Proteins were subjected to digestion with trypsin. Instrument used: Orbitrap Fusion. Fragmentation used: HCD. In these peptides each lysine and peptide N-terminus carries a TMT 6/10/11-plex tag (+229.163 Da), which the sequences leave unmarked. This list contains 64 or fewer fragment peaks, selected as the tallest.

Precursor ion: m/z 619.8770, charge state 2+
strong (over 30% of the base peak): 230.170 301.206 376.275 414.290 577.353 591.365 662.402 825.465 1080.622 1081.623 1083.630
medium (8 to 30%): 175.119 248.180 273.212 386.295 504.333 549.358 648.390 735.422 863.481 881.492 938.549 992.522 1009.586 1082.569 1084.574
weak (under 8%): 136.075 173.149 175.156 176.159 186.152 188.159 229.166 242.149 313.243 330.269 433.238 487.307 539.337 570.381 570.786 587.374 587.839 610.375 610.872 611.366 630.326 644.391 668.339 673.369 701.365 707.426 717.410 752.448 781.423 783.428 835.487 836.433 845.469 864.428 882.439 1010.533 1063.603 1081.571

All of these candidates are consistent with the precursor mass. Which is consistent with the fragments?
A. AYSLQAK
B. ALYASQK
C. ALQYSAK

B, sequence ALYASQK. The matched b and y ions number 4 for A, 12 for B and 6 for C.

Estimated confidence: secure, 99%
Labelled peaks: 230.170 -> whole tag; 301.206 -> b1+; 414.290 -> b2+; 577.353 -> b3+; 376.275 -> y1+; 825.465 -> y5+; 662.402 -> y4+; 591.365 -> y3+; 648.390 -> b4+; 938.549 -> y6+; 273.212 -> a1+; 735.422 -> b5+; 504.333 -> y2+; 386.295 -> a2+; 549.358 -> a3+; 863.481 -> b6+; 835.487 -> a6+; 487.307 -> y2-NH3+; 610.872 -> precursor-H2O++; 611.366 -> precursor-NH3++; 845.469 -> b6-H2O+; 136.075 -> imm(Y); 717.410 -> b5-H2O+; 707.426 -> a5+; 644.391 -> y4-H2O+